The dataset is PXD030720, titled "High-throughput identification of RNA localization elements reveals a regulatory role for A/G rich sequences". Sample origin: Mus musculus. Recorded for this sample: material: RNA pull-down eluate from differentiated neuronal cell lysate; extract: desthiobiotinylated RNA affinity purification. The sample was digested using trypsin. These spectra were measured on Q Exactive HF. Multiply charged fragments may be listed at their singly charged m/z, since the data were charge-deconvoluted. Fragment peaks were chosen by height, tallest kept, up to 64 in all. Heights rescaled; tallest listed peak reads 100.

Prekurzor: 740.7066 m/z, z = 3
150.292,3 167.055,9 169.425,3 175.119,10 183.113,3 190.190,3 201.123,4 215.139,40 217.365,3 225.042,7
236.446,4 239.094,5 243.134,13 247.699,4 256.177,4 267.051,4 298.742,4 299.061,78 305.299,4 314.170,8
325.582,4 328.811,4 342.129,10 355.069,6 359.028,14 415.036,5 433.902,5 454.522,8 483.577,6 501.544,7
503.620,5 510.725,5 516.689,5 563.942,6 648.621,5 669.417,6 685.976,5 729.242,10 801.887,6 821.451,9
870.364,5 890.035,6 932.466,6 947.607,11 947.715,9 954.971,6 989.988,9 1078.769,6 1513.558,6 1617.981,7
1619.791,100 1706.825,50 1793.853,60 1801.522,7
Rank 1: ELALSSPEDLTQDFEELKR (confidence 90%)
PTMs: none; Formula: C96H154N24O36; Theoretical neutral mass: 2219.0958 Da; Error: +1.0 ppm; Intensity explained: 49%; Bonds covered: 7 of 18; Protein's organism: Mus musculus; Order taken from the database: E1-L2, P7-D13, F14-K18
Ion assignments: 175.119 -> y1+, 183.113 -> int(LS-H2O), 201.123 -> int(LS), 215.139 -> a2+, 243.134 -> b2+, 314.170 -> b3+, 342.129 -> int(PED), 801.887 -> y13-NH3++, 821.451 -> y6+, 1619.791 -> y13+, 1706.825 -> y14+, 1793.853 -> y15+